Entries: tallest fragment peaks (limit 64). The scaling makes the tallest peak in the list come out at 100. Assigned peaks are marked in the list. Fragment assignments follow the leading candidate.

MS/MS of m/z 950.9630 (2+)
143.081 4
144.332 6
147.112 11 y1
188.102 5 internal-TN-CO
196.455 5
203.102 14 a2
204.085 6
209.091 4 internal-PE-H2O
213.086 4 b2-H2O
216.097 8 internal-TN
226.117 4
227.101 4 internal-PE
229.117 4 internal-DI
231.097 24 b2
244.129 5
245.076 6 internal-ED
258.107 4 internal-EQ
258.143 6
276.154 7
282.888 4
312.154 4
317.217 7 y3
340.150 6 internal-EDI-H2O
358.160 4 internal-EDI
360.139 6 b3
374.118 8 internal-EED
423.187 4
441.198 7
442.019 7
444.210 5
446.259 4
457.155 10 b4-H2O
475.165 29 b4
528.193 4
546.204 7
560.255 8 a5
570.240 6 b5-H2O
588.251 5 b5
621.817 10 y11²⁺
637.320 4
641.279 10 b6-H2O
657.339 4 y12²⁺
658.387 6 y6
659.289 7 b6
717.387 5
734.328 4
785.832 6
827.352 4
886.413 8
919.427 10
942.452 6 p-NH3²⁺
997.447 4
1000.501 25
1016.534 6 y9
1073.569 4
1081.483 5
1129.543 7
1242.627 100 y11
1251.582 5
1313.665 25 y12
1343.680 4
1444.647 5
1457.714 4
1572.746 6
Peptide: TEEDIAPEEQTNQVAVK
Certainty: almost certain, 99%
Modified residues: none; Molecular formula: C79H129N21O33; Matched intensity: 64%; Cleavages seen: 9 of 16; Protein: SAM and SH3 domain containing 3 (SASH3, A0A671W359); Protein's organism: Sparus aurata; Measured neutral mass: 1899.911 Da; Order taken from the database: T1-E2, P7-E8, E9-T11, N12-V14, A15-V16

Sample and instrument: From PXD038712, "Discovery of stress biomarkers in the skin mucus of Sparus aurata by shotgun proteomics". organism=Sparus aurata. Sample details: material: skin mucus; treatment: hypoxia. The sample was digested using trypsin. The peptides were measured on Q Exactive.